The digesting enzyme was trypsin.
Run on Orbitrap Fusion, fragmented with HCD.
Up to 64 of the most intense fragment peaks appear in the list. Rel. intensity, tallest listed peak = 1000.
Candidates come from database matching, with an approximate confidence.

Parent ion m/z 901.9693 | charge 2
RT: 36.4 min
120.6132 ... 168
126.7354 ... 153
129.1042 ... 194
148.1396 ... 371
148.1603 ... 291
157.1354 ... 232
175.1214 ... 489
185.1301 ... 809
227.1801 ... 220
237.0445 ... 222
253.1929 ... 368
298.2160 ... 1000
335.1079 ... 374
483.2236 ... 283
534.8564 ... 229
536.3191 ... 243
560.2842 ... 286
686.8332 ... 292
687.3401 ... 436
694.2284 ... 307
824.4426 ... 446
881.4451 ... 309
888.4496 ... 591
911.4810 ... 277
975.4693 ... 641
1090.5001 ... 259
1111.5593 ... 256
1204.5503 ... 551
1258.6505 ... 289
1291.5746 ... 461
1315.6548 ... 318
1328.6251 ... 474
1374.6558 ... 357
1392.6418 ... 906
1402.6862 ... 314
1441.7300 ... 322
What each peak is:
b3	298.22
y14	1392.64
b2	185.13
y9	975.47
y8	888.45
y12	1204.55
y1	175.12
y14-CH4SO	1328.63
y13	1291.57
y8-CH4SO	824.44
y9-CH4SO	911.48
y10	1090.50
a2	157.14
int. IL	227.18
Candidate sequences:
1. IAILTSGGDSPGM(+15.99)NNAIR (prob. 98%)
Calculated monoisotopic mass: 1801.8992 Da
Precursor error: +13.7 ppm
Share of listed intensity explained: 54%
Bonds covered: 9 of 17
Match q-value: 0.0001
Neutral mass: 1801.924 Da
Residues whose order the peaks leave open: I1-A2, P11-I17